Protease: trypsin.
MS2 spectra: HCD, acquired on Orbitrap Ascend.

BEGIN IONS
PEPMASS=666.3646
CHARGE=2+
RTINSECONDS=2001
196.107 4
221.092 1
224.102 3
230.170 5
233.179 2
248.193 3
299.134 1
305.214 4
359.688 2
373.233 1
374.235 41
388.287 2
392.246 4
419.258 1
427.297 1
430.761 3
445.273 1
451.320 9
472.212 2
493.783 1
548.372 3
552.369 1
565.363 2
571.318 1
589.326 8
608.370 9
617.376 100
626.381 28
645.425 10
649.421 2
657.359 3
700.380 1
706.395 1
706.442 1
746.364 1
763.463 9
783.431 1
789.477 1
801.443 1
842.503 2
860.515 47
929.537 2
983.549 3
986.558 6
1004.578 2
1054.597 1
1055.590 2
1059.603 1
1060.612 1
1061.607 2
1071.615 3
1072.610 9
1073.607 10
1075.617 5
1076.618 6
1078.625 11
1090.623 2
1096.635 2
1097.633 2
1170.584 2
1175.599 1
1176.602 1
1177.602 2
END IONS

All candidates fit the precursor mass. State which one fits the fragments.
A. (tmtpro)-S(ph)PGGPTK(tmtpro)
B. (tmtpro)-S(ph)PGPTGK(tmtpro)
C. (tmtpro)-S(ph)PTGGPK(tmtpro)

(A)
Series b and y, matched ions: 8 for A, 6 for B and 6 for C.

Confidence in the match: secure, 99%
Peaks accounted for:
mz,ion
617.376,precursor-H3PO4^2
860.515,y6
763.463,y5
451.320,y1
305.214,intact tag
430.761,y6^2
657.359,precursor-H2O^2
649.421,y3
842.503,y6-H2O
472.212,b1
706.442,y4
552.369,y2
783.431,b6-H3PO4
373.233,y5-H2O^2